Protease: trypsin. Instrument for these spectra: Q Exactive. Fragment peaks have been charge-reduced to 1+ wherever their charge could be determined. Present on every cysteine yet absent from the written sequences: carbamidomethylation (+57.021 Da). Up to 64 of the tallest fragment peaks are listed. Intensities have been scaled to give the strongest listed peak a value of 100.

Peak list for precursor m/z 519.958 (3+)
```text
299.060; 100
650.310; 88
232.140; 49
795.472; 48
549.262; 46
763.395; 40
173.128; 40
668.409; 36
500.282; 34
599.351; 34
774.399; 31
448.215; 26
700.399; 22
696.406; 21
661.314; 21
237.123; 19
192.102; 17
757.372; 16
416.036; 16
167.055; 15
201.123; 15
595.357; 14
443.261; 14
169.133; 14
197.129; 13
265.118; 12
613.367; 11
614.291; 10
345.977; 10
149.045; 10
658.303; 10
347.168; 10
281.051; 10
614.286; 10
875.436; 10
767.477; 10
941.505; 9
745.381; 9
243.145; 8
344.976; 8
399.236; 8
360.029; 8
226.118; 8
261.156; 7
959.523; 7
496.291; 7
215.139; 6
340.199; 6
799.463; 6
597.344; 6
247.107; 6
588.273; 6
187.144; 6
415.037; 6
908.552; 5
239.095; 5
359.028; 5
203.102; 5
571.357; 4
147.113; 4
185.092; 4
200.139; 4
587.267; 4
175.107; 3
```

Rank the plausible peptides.
TVNKGVPVLTTTDGR
Est. probability: 99%

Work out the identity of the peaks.
y2 232.140 | y3 347.168 | y4 448.215 | y5 549.262 | y6 650.310 | y7 763.395 | y9 959.523 | b2 201.123 | b4 443.261 | b5 500.282 | b6 599.351 | b7 696.406 | b8 795.472 | b9 908.552 | y7-H2O 745.381 | y9-H2O 941.505 | b12-H2O++ 597.344 | a2 173.128 | a6 571.357 | a7 668.409 | a8 767.477 | internal VP-CO 169.133 | internal TT-CO 175.107 | internal TT-H2O 185.092 | internal LT-CO 187.144 | internal VP 197.129 | internal TT 203.102 | internal LT 215.139 | internal NK 243.145 | internal VNKG 399.236